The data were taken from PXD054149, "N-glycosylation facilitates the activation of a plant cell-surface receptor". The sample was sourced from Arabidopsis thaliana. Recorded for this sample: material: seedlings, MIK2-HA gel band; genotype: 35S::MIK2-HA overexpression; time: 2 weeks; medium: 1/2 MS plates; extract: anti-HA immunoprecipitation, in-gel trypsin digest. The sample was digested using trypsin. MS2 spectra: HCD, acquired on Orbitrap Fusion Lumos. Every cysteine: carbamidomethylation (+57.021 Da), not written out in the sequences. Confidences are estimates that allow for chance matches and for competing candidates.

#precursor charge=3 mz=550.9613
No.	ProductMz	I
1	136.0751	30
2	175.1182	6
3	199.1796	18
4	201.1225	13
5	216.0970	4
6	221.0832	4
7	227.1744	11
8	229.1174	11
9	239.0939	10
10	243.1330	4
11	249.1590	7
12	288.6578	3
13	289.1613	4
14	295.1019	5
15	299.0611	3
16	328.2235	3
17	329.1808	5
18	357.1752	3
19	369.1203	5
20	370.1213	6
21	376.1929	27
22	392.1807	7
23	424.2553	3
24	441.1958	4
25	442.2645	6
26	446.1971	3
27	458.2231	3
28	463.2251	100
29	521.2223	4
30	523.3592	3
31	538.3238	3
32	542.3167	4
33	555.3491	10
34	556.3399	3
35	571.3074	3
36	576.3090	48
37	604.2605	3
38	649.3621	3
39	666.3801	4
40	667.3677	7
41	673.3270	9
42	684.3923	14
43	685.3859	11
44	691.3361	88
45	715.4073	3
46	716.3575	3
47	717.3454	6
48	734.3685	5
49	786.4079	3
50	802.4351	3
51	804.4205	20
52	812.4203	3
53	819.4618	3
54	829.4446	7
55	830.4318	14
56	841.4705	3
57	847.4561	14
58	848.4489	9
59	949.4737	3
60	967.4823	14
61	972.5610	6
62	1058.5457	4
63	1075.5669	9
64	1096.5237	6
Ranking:
1) LLTNLEYLDLSSNR 99%
Mods: none
Chemical formula: C72H119N19O25
Monoisotopic mass: 1649.8625 Da
Precursor mass error: -0.2 ppm
Intensity explained: 83%
Cleavages seen: 12 of 13
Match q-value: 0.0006
Observed mass: 1649.862 Da
Stretches of unproven order: none
Ion assignments: Imm-Y at 136.0751, y1 at 175.1182, a2 at 199.1796, internal LS at 201.1225, internal TN at 216.0970, b2 at 227.1744, internal LD at 229.1174, internal LE at 243.1330, y5++ at 288.6578, y2 at 289.1613, b3 at 328.2235, internal LTN at 329.1808, internal NLE at 357.1752, y3 at 376.1929, internal YLD at 392.1807, b4-H2O at 424.2553, b4 at 442.2645, y4-NH3 at 446.1971, internal TNLE at 458.2231, y4 at 463.2251, internal EYLD at 521.2223, b5-NH3 at 538.3238, b5 at 555.3491, y5 at 576.3090, b6-H2O at 666.3801, b6-NH3 at 667.3677, y6-H2O at 673.3270, b6 at 684.3923, y6 at 691.3361, y7-H2O at 786.4079, y7 at 804.4205, a7 at 819.4618, b7-H2O at 829.4446, b7-NH3 at 830.4318, b7 at 847.4561, y8-H2O at 949.4737, y8 at 967.4823, b9-NH3 at 1058.5457, b9 at 1075.5669, y9 at 1096.5237